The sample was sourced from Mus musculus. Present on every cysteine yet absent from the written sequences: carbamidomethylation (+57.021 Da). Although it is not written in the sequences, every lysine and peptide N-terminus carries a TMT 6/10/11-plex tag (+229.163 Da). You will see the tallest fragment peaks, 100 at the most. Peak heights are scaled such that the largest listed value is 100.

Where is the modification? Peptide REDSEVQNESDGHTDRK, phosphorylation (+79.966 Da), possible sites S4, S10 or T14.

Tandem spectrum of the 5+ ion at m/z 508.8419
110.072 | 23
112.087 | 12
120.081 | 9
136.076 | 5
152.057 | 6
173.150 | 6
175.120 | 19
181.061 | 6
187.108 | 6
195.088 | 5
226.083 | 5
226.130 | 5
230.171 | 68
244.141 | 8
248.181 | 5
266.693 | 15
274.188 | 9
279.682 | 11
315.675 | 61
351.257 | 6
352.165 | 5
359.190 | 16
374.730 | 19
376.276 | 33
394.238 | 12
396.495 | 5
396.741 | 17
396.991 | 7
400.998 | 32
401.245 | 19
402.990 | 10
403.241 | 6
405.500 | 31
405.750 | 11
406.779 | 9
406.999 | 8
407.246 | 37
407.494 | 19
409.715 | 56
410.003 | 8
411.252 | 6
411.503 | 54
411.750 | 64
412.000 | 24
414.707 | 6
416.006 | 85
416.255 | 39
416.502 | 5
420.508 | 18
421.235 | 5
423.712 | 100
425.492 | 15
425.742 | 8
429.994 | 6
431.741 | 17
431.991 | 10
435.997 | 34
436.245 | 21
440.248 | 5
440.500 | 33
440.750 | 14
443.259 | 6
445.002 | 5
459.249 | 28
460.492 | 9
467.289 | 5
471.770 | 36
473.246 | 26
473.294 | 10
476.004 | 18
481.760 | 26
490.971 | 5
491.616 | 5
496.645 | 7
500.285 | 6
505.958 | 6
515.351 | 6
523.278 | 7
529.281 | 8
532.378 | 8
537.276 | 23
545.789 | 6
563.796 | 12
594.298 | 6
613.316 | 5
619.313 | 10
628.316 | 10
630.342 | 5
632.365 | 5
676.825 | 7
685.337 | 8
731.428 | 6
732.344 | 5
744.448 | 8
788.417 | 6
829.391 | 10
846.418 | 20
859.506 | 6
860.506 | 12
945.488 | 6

The modification sits at S10, so the peptide is REDSEVQNES[Phospho]DGHTDRK. S10 accounts for y4(2+) at 374.730, y6(2+) at 471.770 and y7(2+) at 529.281, which T14 cannot do. The site that agrees with b5(2+) at 423.712, b6(2+) at 473.246 and b7(2+) at 537.276 is S10 and not S4.

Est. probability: 99%
What each peak is:
423.712 b5(2+)
230.171 tag ion
315.675 b3(2+)
471.770 y6(2+)
376.276 y1
473.246 b6(2+)
110.072 Imm-H
537.276 b7(2+)
846.418 b5
374.730 y4(2+)
359.190 b4(2+)
266.693 y2(2+)
563.796 y8-H3PO4(2+)
112.087 Imm-R-NH3
628.316 y9-H3PO4(2+)
829.391 b5-NH3
685.337 y10-H3PO4(2+)
532.378 y2
529.281 y7(2+)
414.707 b5-H2O(2+)
945.488 b6
594.298 b8(2+)
731.428 y4-NH3
515.351 y2-NH3
443.259 y5(2+)
630.342 b3
613.316 b3-NH3